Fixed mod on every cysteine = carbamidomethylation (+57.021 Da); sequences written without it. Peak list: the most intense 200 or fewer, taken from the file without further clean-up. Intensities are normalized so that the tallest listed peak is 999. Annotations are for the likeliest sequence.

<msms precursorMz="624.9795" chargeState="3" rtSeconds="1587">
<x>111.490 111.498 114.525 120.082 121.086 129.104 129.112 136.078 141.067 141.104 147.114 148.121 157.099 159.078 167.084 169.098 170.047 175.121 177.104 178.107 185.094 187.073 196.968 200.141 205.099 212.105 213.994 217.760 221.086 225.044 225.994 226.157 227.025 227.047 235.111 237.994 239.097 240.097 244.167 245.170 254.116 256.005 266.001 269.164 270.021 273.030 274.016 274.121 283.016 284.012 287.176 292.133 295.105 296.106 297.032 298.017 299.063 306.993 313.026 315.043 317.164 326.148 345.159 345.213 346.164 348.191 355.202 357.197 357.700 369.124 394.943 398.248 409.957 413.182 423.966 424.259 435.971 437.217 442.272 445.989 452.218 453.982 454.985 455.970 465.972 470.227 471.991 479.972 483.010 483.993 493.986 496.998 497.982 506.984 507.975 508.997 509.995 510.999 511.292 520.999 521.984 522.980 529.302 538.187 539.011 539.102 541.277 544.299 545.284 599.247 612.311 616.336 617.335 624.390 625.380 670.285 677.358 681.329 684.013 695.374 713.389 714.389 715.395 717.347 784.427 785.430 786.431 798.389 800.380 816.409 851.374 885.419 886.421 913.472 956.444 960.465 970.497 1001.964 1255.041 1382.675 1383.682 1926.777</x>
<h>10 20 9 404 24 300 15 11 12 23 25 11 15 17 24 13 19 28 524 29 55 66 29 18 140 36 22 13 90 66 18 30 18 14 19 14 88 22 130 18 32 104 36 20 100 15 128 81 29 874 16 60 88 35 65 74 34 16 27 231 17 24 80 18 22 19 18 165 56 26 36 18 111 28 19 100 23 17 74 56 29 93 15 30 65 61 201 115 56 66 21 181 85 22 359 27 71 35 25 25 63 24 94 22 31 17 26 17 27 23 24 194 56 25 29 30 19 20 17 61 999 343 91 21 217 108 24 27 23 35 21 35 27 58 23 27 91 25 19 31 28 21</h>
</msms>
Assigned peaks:
ion	m/z
F immonium	120.08
F immonium iso1	121.09
y1-18	129.10
int SA-18	141.07
int AP-28	141.10
y1	147.11
int PS-28	157.10
int SA	159.08
int PS-18	167.08
int AP	169.10
a2	177.10
a2 iso1	178.11
int PS	185.09
int GE	187.07
int AK	200.14
b2	205.10
int PN	212.11
y2-18	226.16
int FS	235.11
y2	244.17
y2 iso1	245.17
int SAK-18	269.16
b3-18	274.12
int SAK	287.18
b3	292.13
int PNN	326.15
b4-18	345.16
y3	345.21
b4-18 iso1	346.16
y7-18(2+)	348.19
y7(2+)	357.20
y7(2+) iso1	357.70
int PNNS	413.18
y4-18	424.26
y4	442.27
b9(2+)	452.22
int PSSPT	470.23
y5-18	511.29
y5	529.30
int PNNSGE	599.25
y6	616.34
y6 iso1	617.34
y7-18	695.37
y7	713.39
y7 iso1	714.39
y7 iso2	715.40
y8	784.43
y8 iso1	785.43
y8 iso2	786.43
b8-18	798.39
b8	816.41
b9-18	885.42
b9-18 iso1	886.42
y9	913.47
b10	960.47
y10	970.50
y14	1382.68
y14 iso1	1383.68
Top hit: GFSAKPNNSGEAPSSPTPK (99%)
Molecular formula: C80H125N23O29 | Cleavages seen: 14 of 18 | Neutral mass: 1871.917 Da | Stretches of unproven order: G1-F2, A4-K5, P6-N8

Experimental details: Species of origin: Homo sapiens. The technique used to fragment the peptides was HCD.